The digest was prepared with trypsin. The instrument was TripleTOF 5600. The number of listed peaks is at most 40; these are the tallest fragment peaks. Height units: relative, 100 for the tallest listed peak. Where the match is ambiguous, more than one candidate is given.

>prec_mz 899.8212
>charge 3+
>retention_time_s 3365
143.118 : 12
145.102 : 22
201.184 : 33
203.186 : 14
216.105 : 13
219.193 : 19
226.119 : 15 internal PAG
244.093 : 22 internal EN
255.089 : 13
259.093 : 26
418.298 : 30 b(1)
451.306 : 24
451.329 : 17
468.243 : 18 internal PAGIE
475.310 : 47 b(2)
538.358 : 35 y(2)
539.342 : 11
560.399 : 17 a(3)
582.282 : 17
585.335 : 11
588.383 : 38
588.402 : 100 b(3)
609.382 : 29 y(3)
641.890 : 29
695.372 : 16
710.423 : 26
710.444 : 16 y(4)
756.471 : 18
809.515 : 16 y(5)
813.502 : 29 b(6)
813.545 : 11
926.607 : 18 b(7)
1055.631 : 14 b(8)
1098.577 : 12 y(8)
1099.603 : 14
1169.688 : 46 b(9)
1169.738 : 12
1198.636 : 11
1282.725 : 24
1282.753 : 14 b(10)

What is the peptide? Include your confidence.
[iTRAQ8plex]-LGIPAGIENLFAVSDSVTASK[iTRAQ8plex] - near certain, 99%

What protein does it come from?
Glycosyltransferase (Ahy_A03g011357, A0A445DQH5), residues 99 to 119.

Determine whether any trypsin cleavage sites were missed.
No site was missed.

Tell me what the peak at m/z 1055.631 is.
m/z 1055.631 represents b(8), namely the first 8 residues (LGIPAGIE), charge 1+.

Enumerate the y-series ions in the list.
y2, y3, y4, y5 and y8.